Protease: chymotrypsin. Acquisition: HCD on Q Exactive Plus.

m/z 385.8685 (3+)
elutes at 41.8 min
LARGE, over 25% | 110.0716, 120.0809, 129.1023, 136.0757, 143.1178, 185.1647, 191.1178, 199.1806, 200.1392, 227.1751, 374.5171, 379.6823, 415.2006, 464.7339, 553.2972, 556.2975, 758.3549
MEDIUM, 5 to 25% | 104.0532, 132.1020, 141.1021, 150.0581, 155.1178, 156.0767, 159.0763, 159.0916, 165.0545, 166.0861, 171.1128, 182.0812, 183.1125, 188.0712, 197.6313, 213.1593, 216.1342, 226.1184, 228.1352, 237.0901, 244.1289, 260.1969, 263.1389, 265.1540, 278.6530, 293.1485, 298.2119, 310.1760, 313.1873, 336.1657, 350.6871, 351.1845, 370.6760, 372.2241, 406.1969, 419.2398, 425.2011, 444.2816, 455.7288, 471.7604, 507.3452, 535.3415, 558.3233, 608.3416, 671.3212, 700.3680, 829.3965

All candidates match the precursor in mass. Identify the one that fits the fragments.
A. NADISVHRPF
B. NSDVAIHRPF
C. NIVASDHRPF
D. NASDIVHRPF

Answer: C (NIVASDHRPF). The matched b and y ions number 5 for A, 5 for B, 13 for C and 5 for D.

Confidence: 99%
Identified fragments: {"y1": 166.0861, "y2": 263.1389, "y3": 419.2398, "y4": 556.2975, "y4++": 278.6530, "y5": 671.3212, "y5++": 336.1657, "y6": 758.3549, "y6++": 379.6823, "y7": 829.3965, "y7++": 415.2006, "y8++": 464.7339, "b2": 228.1352, "y6-H2O++": 370.6760, "y7-H2O++": 406.1969, "y8-H2O++": 455.7288, "b3-NH3": 310.1760, "a2": 200.1392, "VA-CO internal": 143.1178, "AS internal": 159.0763, "VA internal": 171.1128, "IV-CO internal": 185.1647, "IV internal": 213.1593, "imm(H)": 110.0716, "imm(F)": 120.0809}